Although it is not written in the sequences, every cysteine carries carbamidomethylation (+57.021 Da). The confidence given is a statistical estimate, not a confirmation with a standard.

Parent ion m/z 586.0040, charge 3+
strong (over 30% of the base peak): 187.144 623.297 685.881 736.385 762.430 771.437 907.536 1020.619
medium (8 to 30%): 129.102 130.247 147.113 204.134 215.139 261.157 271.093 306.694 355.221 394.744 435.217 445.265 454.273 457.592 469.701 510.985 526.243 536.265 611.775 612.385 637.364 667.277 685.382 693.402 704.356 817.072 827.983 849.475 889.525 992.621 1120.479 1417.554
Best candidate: TLGLRAPPTLLSTSSGGK [secure, 99%]
Mods: none
Protein match: Smoothelin (SMTN, P53814)
Residues: 489-506
Taxon: Homo sapiens
Measured neutral mass: 1754.990 Da
Residues the ladder does not order: G3-A6, P8-T9
Peak labels:
129.10	y1-H2O+
147.11	y1+
187.14	a2+
204.13	y2+
215.14	b2+
261.16	y3+
306.69	b6++
355.22	b7++
394.74	b8-H2O++
435.22	y5+
445.27	b9-H2O++
454.27	b9++
536.27	y6+
612.39	b6+
623.30	y7+
736.39	y8+
762.43	y16-H2O++
771.44	y16++
827.98	y17++
849.48	y9+
889.53	b9-H2O+
907.54	b9+
992.62	a10+
1020.62	b10+

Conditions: The biological source of the sample is Homo sapiens. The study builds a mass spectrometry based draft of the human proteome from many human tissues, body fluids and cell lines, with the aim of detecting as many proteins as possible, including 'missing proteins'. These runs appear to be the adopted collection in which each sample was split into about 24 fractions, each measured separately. Fragmentation = HCD.